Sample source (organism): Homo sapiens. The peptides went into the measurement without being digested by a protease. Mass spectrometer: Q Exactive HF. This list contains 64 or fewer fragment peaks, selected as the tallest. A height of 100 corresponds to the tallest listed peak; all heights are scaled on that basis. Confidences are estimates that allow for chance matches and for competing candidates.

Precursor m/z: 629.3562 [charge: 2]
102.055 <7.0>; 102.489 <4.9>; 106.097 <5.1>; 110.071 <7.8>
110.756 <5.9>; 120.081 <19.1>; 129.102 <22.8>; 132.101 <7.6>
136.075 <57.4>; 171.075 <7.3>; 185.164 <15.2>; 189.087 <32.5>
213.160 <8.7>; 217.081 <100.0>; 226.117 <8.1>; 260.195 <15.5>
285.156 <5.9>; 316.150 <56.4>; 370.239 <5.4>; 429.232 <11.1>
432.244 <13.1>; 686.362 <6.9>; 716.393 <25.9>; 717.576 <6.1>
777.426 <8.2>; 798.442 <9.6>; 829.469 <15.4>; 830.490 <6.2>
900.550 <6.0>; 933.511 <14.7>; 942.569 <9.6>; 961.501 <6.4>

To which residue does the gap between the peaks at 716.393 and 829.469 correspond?
The residue matching the gap of 113.076 is leucine or isoleucine (L/I), residue mass 113.084.

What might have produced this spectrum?
- SEVLIGNLGDKL, almost certain

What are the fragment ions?
m/z 132.101: y1
m/z 260.195: y2
m/z 432.244: y4
m/z 716.393: y7
m/z 829.469: y8
m/z 942.569: y9
m/z 217.081: b2
m/z 316.150: b3
m/z 429.232: b4
m/z 189.087: a2
m/z 185.164: int VL-CO
m/z 213.160: int VL
m/z 285.156: int IGN
m/z 102.055: immonium E